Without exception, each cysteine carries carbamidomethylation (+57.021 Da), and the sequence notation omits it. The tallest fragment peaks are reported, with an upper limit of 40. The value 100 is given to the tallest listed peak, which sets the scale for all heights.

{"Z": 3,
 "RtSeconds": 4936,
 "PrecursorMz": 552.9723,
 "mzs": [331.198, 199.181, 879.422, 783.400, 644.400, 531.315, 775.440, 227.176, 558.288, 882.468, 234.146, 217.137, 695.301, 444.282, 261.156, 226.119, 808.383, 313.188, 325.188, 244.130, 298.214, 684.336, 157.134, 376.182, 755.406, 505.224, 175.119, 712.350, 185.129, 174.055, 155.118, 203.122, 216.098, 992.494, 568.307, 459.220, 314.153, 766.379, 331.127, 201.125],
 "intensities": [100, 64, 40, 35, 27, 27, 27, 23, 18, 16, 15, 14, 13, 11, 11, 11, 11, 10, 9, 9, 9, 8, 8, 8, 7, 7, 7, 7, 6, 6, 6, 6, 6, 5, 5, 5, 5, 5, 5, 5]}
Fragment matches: y2 (234.146), y3 (331.198), y4 (444.282), y5 (531.315), y6 (644.400), y7 (775.440), b2 (216.098), b3 (331.127), b4 (459.220), b5 (558.288), b8 (783.400), b9 (882.468), y3-18 (313.188), b8-17 (766.379), a8 (755.406), int(LS) (201.125), int(PGA) (226.119), int(DK) (244.130), int(VPGA) (325.188)
Call: TNDKVPGAVMLSLPSK (secure, 99%)
Mods: none | Formula: C72H125N19O23S | Matched intensity: 56% | Protein match: Uncharacterized protein (101744109, A0A8R1WIC9) | Taxon: Bombyx mori

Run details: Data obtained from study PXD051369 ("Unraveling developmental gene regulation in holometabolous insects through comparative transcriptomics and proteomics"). Sample: Bombyx mori. Sample details: material: whole animal; time: egg, freshly laid (white); stage: egg. Protein digestion was performed with trypsin. The peptide ions were fragmented by HCD; the mass spectrometer was Orbitrap Exploris 480.